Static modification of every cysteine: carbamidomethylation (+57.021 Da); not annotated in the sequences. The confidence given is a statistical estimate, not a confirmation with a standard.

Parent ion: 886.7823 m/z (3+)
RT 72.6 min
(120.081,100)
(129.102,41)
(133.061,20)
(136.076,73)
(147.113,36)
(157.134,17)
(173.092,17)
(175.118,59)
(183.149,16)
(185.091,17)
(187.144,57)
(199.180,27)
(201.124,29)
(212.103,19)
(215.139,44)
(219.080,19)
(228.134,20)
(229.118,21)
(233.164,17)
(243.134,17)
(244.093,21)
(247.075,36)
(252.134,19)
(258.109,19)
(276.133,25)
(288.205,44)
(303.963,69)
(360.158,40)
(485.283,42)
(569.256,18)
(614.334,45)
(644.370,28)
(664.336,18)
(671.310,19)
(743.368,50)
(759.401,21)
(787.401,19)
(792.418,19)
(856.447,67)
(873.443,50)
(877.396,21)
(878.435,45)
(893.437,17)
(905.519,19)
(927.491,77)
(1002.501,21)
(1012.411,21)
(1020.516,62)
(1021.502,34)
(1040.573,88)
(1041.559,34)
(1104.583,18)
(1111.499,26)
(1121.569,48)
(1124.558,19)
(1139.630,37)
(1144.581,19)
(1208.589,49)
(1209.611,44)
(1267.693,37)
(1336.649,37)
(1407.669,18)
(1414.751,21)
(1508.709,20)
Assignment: NGQGFALVYSITAQSTFNDLQDLR
Confidence in the match: secure
Elemental formula: C117H180N32O39
Error: +6.2 ppm
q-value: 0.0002
Precursor neutral mass: 2657.325 Da
Peak assignments: 120.08: F immonium, 136.08: Y immonium, 175.12: y1, 276.13: int. GFA, 288.21: y2, 644.37: y5, 671.31: b7-NH3, 759.40: y6, 787.40: b8, 873.44: y7, 1002.50: y8-H2O, 1020.52: y8, 1121.57: y9, 1208.59: y10, 1336.65: y11, 1407.67: y12, 1508.71: y13

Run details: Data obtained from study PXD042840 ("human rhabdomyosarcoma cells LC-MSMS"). Material from Homo sapiens was analysed. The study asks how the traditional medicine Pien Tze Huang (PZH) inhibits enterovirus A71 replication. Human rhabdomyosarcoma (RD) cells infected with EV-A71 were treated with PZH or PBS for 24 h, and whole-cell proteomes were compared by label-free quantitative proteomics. Conditions of this sample: run type: blank. Proteins were subjected to digestion with trypsin. Acquisition details: instrument Q Exactive HF, fragmentation HCD.